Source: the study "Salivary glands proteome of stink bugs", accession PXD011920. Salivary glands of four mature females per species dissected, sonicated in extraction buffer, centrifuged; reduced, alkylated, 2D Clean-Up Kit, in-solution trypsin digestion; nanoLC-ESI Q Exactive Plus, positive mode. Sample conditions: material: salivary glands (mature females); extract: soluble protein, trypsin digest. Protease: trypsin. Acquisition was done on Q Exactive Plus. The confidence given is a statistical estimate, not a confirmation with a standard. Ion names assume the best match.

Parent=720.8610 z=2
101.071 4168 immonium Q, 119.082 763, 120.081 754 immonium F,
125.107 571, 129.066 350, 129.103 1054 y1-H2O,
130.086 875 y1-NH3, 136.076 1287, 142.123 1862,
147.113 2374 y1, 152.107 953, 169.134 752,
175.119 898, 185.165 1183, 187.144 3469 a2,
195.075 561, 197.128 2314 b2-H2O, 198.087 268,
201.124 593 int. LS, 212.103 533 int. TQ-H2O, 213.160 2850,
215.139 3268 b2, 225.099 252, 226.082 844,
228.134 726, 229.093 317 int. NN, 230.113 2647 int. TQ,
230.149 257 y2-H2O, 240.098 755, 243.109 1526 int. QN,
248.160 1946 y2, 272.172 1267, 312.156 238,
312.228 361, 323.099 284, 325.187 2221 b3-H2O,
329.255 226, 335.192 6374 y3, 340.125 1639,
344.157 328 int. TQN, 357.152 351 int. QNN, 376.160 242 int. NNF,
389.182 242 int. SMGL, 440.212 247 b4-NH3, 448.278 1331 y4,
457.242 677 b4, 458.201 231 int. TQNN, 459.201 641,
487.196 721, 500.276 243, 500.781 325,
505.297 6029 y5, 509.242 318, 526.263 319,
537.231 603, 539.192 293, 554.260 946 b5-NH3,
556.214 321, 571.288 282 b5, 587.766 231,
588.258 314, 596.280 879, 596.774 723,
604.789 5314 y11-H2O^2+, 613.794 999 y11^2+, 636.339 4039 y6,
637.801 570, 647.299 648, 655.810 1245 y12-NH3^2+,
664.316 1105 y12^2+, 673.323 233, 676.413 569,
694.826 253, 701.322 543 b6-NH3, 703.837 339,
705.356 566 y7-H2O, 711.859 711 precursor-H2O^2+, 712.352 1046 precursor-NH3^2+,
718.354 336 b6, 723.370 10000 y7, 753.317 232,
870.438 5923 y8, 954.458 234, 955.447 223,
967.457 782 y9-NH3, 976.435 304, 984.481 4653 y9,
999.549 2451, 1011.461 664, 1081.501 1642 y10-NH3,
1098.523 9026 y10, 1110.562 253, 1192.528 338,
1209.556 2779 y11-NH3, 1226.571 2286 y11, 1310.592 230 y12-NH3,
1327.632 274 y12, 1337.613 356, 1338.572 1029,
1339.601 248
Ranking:
* LTQNNFSMGLSTK (99%)
Mods: none; Mass error: -0.3 ppm; Matched intensity: 75%; Bond coverage: 12 of 12